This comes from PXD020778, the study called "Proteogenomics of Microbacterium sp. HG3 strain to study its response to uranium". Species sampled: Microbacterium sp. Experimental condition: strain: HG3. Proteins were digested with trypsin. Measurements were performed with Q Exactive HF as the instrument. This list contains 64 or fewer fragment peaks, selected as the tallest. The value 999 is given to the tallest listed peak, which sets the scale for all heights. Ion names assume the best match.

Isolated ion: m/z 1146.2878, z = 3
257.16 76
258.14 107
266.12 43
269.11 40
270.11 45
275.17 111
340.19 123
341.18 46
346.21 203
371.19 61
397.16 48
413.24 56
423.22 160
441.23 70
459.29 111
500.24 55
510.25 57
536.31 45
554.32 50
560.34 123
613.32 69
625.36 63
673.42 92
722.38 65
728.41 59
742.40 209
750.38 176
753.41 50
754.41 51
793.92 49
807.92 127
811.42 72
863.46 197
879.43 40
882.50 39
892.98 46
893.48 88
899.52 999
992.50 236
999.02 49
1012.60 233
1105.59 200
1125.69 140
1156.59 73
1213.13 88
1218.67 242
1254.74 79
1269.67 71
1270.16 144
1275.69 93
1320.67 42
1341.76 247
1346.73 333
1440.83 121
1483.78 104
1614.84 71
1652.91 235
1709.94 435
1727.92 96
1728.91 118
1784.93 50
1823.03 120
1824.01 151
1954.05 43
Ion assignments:
275.17  y2
346.21  y3
459.29  y4
560.34  y5
673.42  y6
899.52  y8
1012.60  y9
1125.69  y10
1254.74  y11
1341.76  y12
1440.83  y13
1652.91  y15
1709.94  y16
1823.03  y17
1954.05  y18
413.24  b4
613.32  b6
750.38  b7
863.46  b8
992.50  b9
1105.59  b10
1218.67  b11
1275.69  b12
1346.73  b13
1483.78  b14
742.40  b14++
1614.84  b15
807.92  b15++
1727.92  b16
1784.93  b17
892.98  b17++
999.02  b19++
1156.59  b22++
1213.13  b23++
1269.67  b24++
257.16  y2-H2O
258.14  y2-NH3
882.50  y8-NH3
423.22  b8-H2O++
722.38  a7
266.12  internal GAH
269.11  internal HM
270.11  internal GPD
340.19  internal LPE
371.19  internal IADA
441.23  internal PELT
554.32  internal PELTL
625.36  internal PELTLA
893.48  b17++ isotope
1270.16  b24++ isotope
1728.91  b16 isotope
Rank 1: LIADAEHLELIGAHMIGPDVSELLPELTLAQK, probability 99%
Theoretical neutral mass: 3435.8323 Da; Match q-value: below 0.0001; From protein: Dihydrolipoyl dehydrogenase (lpdA, A0ACD4B9U1); Stretches of unproven order: L1-D4, A5-E6, P18-D19, P25-E26, Q31-K32